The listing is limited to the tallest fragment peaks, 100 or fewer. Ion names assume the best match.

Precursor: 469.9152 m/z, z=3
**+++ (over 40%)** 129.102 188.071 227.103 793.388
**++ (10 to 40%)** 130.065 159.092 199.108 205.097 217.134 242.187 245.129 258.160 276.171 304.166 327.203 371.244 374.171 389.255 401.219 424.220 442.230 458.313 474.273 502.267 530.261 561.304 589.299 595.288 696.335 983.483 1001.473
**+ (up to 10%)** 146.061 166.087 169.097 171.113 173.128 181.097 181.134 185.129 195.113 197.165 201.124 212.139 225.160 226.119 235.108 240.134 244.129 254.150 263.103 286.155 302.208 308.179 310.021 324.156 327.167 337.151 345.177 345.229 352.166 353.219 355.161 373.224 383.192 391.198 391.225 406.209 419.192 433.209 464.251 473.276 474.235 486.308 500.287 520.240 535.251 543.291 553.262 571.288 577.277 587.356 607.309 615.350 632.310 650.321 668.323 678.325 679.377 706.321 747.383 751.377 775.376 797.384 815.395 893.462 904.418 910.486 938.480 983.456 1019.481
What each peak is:
* 205.097 = y1 +W
* 352.166 = y2 +F
* 595.288 = y4 +KD
* 696.335 = y5 +T
* 793.388 = y6 +P
* 1019.481 = y8 +PE
* 242.187 = b2 +IK
* 389.255 = b3 +F
* 486.308 = b4 +P
* 615.350 = b5 +E
* 308.179 = b5^2+
* 577.277 = y4-H2O
* 678.325 = y5-H2O
* 775.376 = y6-H2O
* 904.418 = y7-H2O
* 1001.473 = y8-H2O
* 225.160 = b2-NH3
* 371.244 = b3-H2O
* 458.313 = a4
* 587.356 = a5
* 324.156 = internal-PEP
* 327.167 = internal-TKD-H2O
* 327.203 = internal-PTK
* 345.177 = internal-TKD
* 373.224 = internal-KFP
* 374.171 = internal-FPE
* 391.198 = internal-KDF
* 442.230 = internal-PTKD
* 502.267 = internal-KFPE
* 589.299 = internal-PTKDF
* 668.323 = internal-PEPTKD
* 159.092 = W immonium
Peptide call: IKFPEPTKDFW
Estimated confidence: very high
Calculated monoisotopic mass: 1406.7234 Da
Protein match: Nuclear pore complex protein npp-16 (npp-16, Q7K6X4)
Precursor neutral mass: 1406.724 Da

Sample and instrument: Sampled organism(s): Caenorhabditis elegans. Experimental condition: strain: syp-4::ha(ie29); gfp::cosa-1(meIs8); genotype: HA-tagged SYP-4, GFP-tagged COSA-1; material: meiotic nuclei from germline; time: young adult (48 hours after L1); medium: peptone-enriched nematode growth medium with E. coli OP50; treatment: bait: anti-HA antibody (SYP-4::HA); extract: anti-HA immunoprecipitation, in-gel digestion. Digested with chymotrypsin.